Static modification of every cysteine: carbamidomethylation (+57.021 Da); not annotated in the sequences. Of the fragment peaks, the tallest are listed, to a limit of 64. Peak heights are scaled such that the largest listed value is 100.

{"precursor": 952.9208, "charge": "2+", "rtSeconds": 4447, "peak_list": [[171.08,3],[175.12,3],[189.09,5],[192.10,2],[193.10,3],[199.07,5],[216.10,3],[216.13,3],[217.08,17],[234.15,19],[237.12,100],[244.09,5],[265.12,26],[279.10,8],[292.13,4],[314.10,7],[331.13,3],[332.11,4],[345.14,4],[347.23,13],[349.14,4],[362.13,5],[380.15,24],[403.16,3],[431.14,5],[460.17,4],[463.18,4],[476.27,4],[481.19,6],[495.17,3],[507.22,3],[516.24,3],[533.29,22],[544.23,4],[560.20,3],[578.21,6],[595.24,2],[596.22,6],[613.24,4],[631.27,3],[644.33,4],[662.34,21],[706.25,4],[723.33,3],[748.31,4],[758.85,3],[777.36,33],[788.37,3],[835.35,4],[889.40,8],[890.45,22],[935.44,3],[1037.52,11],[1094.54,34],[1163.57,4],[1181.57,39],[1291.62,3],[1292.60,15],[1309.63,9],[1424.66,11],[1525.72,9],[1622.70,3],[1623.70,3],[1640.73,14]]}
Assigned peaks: int(DT-CO) = 189.09 | int(DT-H2O) = 199.07 | int(QS) = 216.10 | y2-H2O = 216.13 | int(DT) = 217.08 | y2 = 234.15 | a2 = 237.12 | int(DQ) = 244.09 | b2 = 265.12 | int(YD) = 279.10 | int(SGF) = 292.13 | int(DTD-H2O) = 314.10 | int(DQS) = 331.13 | int(DTD) = 332.11 | int(TDQ) = 345.14 | y3 = 347.23 | b3-H2O = 362.13 | b3 = 380.15 | int(DEGE) = 431.14 | int(DTDQ) = 460.17 | b4-H2O = 463.18 | y4 = 476.27 | b4 = 481.19 | int(YDTD) = 495.17 | y5 = 533.29 | b5-H2O = 578.21 | b5 = 596.22 | y6-H2O = 644.33 | y6 = 662.34 | y7 = 777.36 | y8 = 890.45 | y9 = 1037.52 | y10 = 1094.54 | y11-H2O = 1163.57 | y11 = 1181.57 | y12-H2O = 1291.62 | y12-NH3 = 1292.60 | y12 = 1309.63 | y13 = 1424.66 | y14 = 1525.72 | y15-NH3 = 1623.70 | y15 = 1640.73
Call: TYDTDQSGFIDEGELSK 0.99
Mods: none
Molecular formula: C81H121N19O34
Precursor error: -2.8 ppm
Share of listed intensity explained: 88%
Observed mass: 1903.827 Da

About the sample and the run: This one is from Bombyx mori. Sample details: material: whole animal; time: egg, freshly laid (white); stage: egg. Enzymatic digestion was performed using trypsin. Acquisition details: instrument Orbitrap Exploris 480, fragmentation HCD.